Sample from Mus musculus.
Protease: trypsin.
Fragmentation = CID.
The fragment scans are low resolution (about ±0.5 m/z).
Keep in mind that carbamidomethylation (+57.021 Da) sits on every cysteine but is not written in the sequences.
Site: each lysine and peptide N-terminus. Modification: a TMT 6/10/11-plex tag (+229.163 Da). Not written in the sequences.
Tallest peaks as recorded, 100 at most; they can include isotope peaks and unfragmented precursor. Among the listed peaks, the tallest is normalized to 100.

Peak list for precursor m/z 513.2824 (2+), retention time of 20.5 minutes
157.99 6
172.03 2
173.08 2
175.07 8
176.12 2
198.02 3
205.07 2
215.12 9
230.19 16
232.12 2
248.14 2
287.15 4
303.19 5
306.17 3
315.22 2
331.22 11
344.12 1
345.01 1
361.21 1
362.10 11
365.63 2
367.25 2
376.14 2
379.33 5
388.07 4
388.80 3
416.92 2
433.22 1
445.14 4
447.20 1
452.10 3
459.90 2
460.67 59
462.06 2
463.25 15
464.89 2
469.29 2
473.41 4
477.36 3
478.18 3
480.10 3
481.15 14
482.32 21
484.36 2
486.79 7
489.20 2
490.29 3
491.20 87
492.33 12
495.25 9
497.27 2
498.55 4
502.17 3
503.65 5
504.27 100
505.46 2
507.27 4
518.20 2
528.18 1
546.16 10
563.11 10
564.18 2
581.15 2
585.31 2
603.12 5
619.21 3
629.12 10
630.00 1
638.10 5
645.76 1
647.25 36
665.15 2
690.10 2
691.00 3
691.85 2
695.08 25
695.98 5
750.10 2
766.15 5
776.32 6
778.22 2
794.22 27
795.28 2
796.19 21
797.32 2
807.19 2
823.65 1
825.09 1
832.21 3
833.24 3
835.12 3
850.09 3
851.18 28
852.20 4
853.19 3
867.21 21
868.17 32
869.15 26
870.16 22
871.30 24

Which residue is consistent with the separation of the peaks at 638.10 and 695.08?
They sit 56.98 apart, and that matches glycine (G) (residue mass 57.02).

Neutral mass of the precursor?
1024.550 Da [(m/z − 1.00728) × 2].

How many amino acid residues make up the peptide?
Length: 8 residues.

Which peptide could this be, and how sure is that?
{"TGGTTFGR": "very strong, 99%"}

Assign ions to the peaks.
175.07 y1+ +R; 480.10 y4+ +TFG; 638.10 y6+ +GT; 695.08 y7+ +G; 331.22 b1+ +T; 388.07 b2+ +G; 445.14 b3+ +G; 546.16 b4+ +T; 647.25 b5+ +T; 794.22 b6+ +F; 851.18 b7+ +G; 157.99 y1-NH3+; 362.10 y3-NH3+; 462.06 y4-H2O+; 563.11 y5-H2O+; 629.12 b5-H2O+; 776.32 b6-H2O+; 833.24 b7-H2O+; 303.19 a1+; 504.27 p-H2O++; 630.00 b5-H2O+ isotope; 695.98 y7+ isotope; 795.28 b6+ isotope; 852.20 b7+ isotope